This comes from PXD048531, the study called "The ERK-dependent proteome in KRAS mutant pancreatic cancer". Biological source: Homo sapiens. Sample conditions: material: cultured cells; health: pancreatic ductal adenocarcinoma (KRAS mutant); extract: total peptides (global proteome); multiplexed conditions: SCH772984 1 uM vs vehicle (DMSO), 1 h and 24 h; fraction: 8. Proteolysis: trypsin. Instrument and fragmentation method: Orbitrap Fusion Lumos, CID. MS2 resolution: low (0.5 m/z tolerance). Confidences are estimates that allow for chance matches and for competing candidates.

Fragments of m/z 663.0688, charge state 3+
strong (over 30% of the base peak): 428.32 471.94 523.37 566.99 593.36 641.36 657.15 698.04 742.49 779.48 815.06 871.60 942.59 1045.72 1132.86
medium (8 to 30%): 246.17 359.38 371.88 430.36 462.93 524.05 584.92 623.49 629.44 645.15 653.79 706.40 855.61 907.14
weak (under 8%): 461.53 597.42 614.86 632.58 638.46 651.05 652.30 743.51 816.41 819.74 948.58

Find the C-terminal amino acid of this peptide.
Arginine, i.e. R.

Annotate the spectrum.
246.17 = y2 | 359.38 = y3 | 430.36 = y4 | 593.36 = y5 | 706.40 = y6 | 819.74 = y7 | 948.58 = y8 | 1045.72 = y9 | 523.37 = y9++ | 1132.86 = y10 | 566.99 = y10++ | 623.49 = y11++ | 461.53 = b2 | 629.44 = b4 | 742.49 = b5 | 371.88 = b5++ | 855.61 = b6 | 942.59 = b7 | 584.92 = b9++ | 641.36 = b10++ | 698.04 = b11++ | 779.48 = b12++ | 815.06 = b13++ | 871.60 = b14++ | 907.14 = b15++ | 632.58 = b10-H2O++ | 657.15 = p-H2O+++ | 743.51 = b5 iso1

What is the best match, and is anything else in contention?
(+304.21)-GVPALLSPELLYALAR (0.99)

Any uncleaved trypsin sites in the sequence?
No missed cleavages.

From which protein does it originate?
Fucose mutarotase (FUOM, A2VDF0), residues 6 to 21.

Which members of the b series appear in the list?
b2, b4, b5, b6, b7, b9, b10, b11, b12, b13, b14 and b15.

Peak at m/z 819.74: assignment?
mz=819.74; ion=y7; description=the last 7 residues (LLYALAR), charge 1+